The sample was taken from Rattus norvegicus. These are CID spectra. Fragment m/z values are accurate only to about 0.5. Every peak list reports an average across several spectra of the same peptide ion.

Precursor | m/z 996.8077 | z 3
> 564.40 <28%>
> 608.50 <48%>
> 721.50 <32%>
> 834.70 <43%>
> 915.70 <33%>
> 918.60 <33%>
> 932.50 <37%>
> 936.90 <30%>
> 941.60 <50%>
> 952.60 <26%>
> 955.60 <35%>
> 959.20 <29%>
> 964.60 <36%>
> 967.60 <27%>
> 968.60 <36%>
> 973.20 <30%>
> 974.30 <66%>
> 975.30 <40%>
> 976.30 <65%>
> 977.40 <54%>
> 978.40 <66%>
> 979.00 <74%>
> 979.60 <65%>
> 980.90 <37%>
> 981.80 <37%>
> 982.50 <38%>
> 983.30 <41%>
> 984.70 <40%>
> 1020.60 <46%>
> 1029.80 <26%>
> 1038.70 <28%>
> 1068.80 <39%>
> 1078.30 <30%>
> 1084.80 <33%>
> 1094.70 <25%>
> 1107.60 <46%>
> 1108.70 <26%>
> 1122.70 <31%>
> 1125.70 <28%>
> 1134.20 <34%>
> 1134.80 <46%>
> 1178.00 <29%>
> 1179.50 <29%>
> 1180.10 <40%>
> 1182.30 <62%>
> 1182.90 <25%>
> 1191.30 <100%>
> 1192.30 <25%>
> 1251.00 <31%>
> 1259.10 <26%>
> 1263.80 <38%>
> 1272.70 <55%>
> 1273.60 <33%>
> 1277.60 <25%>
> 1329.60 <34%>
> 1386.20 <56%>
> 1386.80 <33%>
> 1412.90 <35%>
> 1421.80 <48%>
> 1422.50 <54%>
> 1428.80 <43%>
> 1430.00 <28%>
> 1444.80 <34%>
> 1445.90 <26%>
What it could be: {"AEADTFMFEGHDTTASGLSWILYNLAK": "99%"}
Elemental formula: C135H198N32O43S
Matched intensity: 35%
Order not shown by the fragments: E2-F6, M7-F8, G10-S16, G17-L18
Peaks accounted for: 608.50 (y5) | 721.50 (y6) | 834.70 (y7) | 941.60 (b18^2+) | 973.20 (y26^3+) | 974.30 (y18^2+) | 1020.60 (y8) | 1029.80 (y19-H2O^2+) | 1038.70 (y19^2+) | 1078.30 (b20^2+) | 1107.60 (y9) | 1108.70 (y9 13C) | 1125.70 (b21-H2O^2+) | 1134.80 (b21^2+) | 1178.00 (y21^2+) | 1191.30 (b22^2+) | 1272.70 (b23^2+) | 1277.60 (y11) | 1329.60 (b24^2+) | 1386.20 (b25^2+) | 1421.80 (b26^2+)